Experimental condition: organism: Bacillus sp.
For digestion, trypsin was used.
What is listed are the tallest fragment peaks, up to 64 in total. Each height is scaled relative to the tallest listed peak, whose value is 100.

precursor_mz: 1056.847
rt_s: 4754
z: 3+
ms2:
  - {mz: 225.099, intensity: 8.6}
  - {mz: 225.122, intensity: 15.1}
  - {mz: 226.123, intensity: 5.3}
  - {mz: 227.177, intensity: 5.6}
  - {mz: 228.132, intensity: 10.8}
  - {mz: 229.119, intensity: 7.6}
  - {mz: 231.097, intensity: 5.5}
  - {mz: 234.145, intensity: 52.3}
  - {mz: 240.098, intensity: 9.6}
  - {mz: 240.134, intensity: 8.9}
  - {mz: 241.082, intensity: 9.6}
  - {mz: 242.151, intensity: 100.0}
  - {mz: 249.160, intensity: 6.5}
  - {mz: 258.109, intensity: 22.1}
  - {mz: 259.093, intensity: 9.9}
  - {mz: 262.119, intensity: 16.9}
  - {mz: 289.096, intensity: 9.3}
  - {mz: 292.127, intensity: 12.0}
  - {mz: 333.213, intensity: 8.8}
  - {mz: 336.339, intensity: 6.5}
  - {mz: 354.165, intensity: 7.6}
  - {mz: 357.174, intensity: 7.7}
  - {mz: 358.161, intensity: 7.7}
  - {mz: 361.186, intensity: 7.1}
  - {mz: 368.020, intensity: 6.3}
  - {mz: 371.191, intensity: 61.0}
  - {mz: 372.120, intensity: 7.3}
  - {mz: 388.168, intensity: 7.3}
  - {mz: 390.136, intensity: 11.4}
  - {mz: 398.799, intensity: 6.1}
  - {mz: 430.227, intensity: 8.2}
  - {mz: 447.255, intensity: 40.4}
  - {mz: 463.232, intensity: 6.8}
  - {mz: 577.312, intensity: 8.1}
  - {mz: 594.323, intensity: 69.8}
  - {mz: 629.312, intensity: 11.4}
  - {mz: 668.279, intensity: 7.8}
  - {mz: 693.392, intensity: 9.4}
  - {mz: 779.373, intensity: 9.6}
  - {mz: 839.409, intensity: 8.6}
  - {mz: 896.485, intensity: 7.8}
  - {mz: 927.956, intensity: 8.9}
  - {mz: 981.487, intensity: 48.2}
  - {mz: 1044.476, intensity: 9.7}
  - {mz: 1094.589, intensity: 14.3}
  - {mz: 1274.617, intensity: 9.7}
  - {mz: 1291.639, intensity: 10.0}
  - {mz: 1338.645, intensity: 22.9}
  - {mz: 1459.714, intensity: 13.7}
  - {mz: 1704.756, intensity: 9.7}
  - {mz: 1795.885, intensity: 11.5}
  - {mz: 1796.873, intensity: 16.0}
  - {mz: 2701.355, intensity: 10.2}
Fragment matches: 234.145 y2; 333.213 y3; 447.255 y4; 594.323 y5; 693.392 y6; 981.487 y8; 1338.645 y11; 1795.885 y16; 242.151 b2; 371.191 b3; 430.227 y4-NH3; 225.122 b2-NH3; 354.165 b3-NH3; 225.099 internal SH; 227.177 internal IL; 228.132 internal QV; 229.119 internal LD; 231.097 internal EE-CO; 240.098 internal QE-H2O; 241.082 internal EE-H2O; 258.109 internal QE; 259.093 internal EE; 262.119 internal FN; 289.096 internal C(cam)Q; 358.161 internal LDE; 361.186 internal VFN
Best candidate: IQEMEEYILSHGTVSLDELC(cam)QVFNVSK
Confidence: highly likely
Not ruled out: none close
Modifications: carbamidomethylation on C20; Matched intensity: 70%; Measured neutral mass: 3167.519 Da; Residues whose order the peaks leave open: I1-Q2, M4-H11, G12-L16, D17-L19, C20-Q21, S26-K27